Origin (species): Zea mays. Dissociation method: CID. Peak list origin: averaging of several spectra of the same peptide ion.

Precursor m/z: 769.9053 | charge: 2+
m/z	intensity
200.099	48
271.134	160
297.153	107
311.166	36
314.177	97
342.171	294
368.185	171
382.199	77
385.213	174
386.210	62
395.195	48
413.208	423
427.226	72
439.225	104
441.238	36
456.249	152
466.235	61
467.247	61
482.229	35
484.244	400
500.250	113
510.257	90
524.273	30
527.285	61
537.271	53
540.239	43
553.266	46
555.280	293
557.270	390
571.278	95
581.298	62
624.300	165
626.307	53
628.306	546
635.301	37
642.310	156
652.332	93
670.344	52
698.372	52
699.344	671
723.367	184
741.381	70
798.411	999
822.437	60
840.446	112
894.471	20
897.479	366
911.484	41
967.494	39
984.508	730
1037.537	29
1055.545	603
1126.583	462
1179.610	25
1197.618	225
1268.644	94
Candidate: GAAAAAAASVVAAGGGGGPR
Est. probability: 0.99
Modified residues: none
Formula: C63H107N23O22
Monoisotopic mass: 1537.7961 Da
Matched intensity: 87%
Annotation: 200.099 is b3, 271.134 is b4, 314.177 is a5, 342.171 is b5, 385.213 is a6, 386.210 is y4, 395.195 is b6-H2O, 413.208 is b6, 456.249 is a7, 466.235 is b7-H2O, 484.244 is b7, 500.250 is y6, 527.285 is a8, 537.271 is b8-H2O, 540.239 is y7-NH3, 555.280 is b8, 557.270 is y7, 624.300 is b9-H2O, 628.306 is y8, 642.310 is b9, 670.344 is y17++, 699.344 is y9, 723.367 is b10-H2O, 741.381 is b10, 798.411 is y10, 822.437 is b11-H2O, 840.446 is b11, 897.479 is y11, 911.484 is b12, 967.494 is y12-NH3, 984.508 is y12, 1037.537 is y13-H2O, 1055.545 is y13, 1126.583 is y14, 1179.610 is y15-H2O, 1197.618 is y15, 1268.644 is y16